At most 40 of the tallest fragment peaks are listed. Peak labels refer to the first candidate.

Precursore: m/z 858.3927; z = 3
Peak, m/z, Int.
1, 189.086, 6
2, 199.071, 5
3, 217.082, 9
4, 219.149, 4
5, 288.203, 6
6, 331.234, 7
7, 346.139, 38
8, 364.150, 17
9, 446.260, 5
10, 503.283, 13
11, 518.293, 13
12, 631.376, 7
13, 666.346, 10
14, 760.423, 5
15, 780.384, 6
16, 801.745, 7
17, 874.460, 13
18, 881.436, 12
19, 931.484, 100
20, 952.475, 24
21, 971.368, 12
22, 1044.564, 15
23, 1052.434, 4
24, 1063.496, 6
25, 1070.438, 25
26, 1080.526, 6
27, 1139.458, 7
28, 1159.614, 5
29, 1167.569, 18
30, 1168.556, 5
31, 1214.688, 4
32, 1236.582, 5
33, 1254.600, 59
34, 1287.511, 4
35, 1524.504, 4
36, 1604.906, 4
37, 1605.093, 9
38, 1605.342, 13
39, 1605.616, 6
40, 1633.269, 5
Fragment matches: y2 at 288.203, y4 at 518.293, y5 at 631.376, y6 at 760.423, y7 at 874.460, y8 at 931.484, y9 at 1044.564, b2 at 189.086, b9 at 971.368, b10 at 1070.438, b10-H2O at 1052.434, b11-H2O at 1139.458, internal-SE-H2O at 199.071, internal-SE at 217.082
Suggested sequence: STSNVHDDDVSEENIGNEITEIR (confidence 90%)
Elemental formula: C103H165N31O46
Theoretical neutral mass: 2572.1525 Da
Precursor mass error: +1.5 ppm
Share of listed intensity explained: 43%
Bond coverage: 10 of 22
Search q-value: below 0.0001
Protein match: Putative thioredoxin-like protein (A0A3Q0KH02)
Residues: 222-244
Taxon: Schistosoma mansoni
Residues the ladder does not order: S1-T2, S3-D9, S11-N14, T20-E21, I22-R23

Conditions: Species sampled: Schistosoma mansoni. Recorded for this sample: material: esophageal fragment of adult worm; time: adult, 45 days after mouse infection. For digestion, trypsin was used. Measurements were performed with Q Exactive HF as the instrument.